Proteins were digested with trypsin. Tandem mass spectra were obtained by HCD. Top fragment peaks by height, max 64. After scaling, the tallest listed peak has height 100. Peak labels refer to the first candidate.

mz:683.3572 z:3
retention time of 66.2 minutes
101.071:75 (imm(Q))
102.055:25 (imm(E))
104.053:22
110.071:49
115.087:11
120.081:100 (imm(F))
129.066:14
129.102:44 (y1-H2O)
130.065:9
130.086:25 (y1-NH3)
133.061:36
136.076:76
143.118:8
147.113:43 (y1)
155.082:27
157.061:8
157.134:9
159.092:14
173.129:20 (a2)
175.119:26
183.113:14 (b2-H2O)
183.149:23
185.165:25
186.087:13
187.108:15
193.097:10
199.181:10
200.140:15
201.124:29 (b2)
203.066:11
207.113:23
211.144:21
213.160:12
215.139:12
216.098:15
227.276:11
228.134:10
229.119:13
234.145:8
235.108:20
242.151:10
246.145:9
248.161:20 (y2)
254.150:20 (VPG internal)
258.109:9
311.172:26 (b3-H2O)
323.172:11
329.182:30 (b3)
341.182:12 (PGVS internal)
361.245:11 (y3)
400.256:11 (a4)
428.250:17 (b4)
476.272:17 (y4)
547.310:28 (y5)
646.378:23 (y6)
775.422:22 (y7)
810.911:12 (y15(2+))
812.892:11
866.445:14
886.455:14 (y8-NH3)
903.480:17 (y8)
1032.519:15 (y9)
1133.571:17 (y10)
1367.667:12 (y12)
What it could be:
* LSQVPGVSFTEQEVADLTK	very strong
Formula: C90H146N22O32
Monoisotopic mass: 2047.0474 Da
Explained intensity: 52%
Observed mass: 2047.050 Da